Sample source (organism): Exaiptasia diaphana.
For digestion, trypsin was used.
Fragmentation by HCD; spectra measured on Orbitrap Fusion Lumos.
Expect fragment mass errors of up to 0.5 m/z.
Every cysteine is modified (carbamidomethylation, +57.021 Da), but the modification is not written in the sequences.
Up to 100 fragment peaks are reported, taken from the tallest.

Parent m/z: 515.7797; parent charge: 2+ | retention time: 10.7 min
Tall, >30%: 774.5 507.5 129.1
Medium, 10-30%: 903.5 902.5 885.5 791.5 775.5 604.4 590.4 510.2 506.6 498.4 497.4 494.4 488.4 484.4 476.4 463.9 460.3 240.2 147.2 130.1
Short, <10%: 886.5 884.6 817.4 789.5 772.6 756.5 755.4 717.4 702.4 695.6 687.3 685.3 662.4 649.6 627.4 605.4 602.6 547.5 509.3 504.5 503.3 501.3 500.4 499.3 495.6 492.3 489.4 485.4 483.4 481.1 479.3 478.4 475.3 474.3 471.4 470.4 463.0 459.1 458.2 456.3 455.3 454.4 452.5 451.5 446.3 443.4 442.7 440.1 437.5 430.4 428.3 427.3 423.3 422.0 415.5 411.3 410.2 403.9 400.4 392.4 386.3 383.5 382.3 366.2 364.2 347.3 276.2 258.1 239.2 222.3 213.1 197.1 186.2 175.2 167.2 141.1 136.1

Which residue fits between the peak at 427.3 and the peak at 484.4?
gap=57.1; residue=glycine (G); residue mass=57.0

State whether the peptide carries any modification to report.
The answer is no.

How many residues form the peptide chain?
Peptide length = 10 residues.

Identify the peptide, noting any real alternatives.
KQGIGAEAEK - 99%

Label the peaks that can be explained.
y(1)	147.2
y(2)	276.2
y(3)	347.3
y(4)	476.4
y(6)	604.4
y(7)	717.4
y(8)	774.5
y(9)	902.5
b(4)	427.3
b(5)	484.4
b(8)	755.4
b(9)	884.6
y(1)-H2O	129.1
y(2)-H2O	258.1
y(9)-NH3	885.5
b(2)-H2O	239.2
b(2)-NH3	240.2
b(4)-NH3	410.2
y(6) isotope	605.4
y(8) isotope	775.5
y(9)-NH3 isotope	886.5
y(9) isotope	903.5

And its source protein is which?
Calponin-homology (CH) domain-containing protein (A0A913Y770), residues 8 to 17.

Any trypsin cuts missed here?
Cleavage did not occur after K1; the total is 1.

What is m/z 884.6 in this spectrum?
It is b(9) at m/z 884.6: the first 9 residues (KQGIGAEAE), charge 1+.

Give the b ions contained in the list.
b4, b5, b8 and b9.